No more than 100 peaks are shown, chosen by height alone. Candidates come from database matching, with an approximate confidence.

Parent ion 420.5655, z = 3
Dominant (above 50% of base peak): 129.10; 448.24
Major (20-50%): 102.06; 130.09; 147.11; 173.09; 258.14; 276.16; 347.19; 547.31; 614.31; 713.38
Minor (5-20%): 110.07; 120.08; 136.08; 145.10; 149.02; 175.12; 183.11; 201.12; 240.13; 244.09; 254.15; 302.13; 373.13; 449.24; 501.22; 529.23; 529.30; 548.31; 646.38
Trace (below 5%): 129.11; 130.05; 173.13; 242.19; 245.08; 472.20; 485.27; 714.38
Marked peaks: y1 147.11, y2 276.16, y3 347.19, y4 448.24, y5 547.31, y6 646.38, b2 242.19, b5 485.27, b6 614.31, b7 713.38, y1-H2O 129.10, y1-NH3 130.09, y2-H2O 258.14, y5-H2O 529.30, internal TA-CO 145.10, internal TA 173.09, internal VT-CO 173.13, internal VT-H2O 183.11, internal VT 201.12, internal AGD 244.09, internal DE 245.08, internal TAE 302.13, internal AGDE 373.13, imm E 102.06, y4 iso1 449.24, y5 iso1 548.31
Match: LKAGDEVVTAEK [confident]
Formula: C54H94N14O20 | Calculated mass: 1258.6769 Da | Precursor mass error: -1.8 ppm | Share of listed intensity explained: 84% | Bond coverage: 8 of 11 | Order not shown by the fragments: L1-K2, A3-D5

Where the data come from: The biological source of the sample is Caulobacter vibrioides. Recorded for this sample: strain: NA1000 derivative; material: cells; extract: anti-FLAG co-immunoprecipitation after formaldehyde crosslinking. The enzyme used for digestion was trypsin. Instrument and fragmentation method: Q Exactive Plus, HCD.